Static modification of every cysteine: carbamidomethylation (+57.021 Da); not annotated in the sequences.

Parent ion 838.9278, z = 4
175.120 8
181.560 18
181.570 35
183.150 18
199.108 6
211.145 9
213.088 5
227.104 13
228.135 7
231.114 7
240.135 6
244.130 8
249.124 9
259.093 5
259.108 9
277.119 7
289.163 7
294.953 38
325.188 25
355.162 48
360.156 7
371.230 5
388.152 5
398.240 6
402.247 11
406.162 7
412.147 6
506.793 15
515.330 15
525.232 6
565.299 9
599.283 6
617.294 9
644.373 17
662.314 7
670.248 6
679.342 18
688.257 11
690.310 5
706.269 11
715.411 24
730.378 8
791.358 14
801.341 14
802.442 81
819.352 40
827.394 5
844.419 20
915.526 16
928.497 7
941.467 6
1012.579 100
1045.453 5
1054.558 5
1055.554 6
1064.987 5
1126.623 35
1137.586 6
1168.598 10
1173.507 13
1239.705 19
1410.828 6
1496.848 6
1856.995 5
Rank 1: EFEEGGGLPEQPLNPDFSK(ac)LNPLSAEIINR
ID confidence: 99%
Modifications: acetylation on K19
Elemental formula: C149H230N38O50
Calculated mass: 3351.6623 Da
Backbone bonds with an ion: 19 of 29
Protein match: Eukaryotic translation initiation factor 2 subunit gamma (GCD11, P32481)
Position in protein: 68-97
Neutral mass: 3351.682 Da
Peak assignments: 175.120 (y1) | 289.163 (y2) | 402.247 (y3) | 515.330 (y4) | 644.373 (y5) | 715.411 (y6) | 802.442 (y7) | 915.526 (y8) | 1012.579 (y9) | 506.793 (y9^2+) | 1126.623 (y10) | 1239.705 (y11) | 1496.848 (y13) | 928.497 (y16^2+) | 277.119 (b2) | 406.162 (b3) | 706.269 (b7) | 819.352 (b8) | 1045.453 (b10) | 1173.507 (b11) | 259.108 (b2-H2O) | 388.152 (b3-H2O) | 688.257 (b7-H2O) | 801.341 (b8-H2O) | 249.124 (a2) | 791.358 (a8) | 183.150 (LP-CO internal) | 199.108 (PE-CO internal) | 211.145 (LP internal) | 213.088 (PD internal) | 227.104 (PE internal) | 228.135 (LN internal) | 259.093 (EE internal) | 325.188 (PLN internal) | 355.162 (PEQ internal) | 360.156 (PDF internal) | 371.230 (SK(ac)L internal) | 398.240 (K(ac)LN internal) | 565.299 (PEQPL internal) | 617.294 (PDFSK(ac) internal) | 679.342 (PEQPLN internal) | 730.378 (PDFSK(ac)L internal)

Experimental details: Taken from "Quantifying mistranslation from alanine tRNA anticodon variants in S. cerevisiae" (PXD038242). Organism of origin: Saccharomyces cerevisiae. The sample: material: cells; medium: medium lacking leucine and uracil. Digestion of the proteins employed trypsin. Instrument used: Orbitrap Eclipse. Fragmentation used: HCD.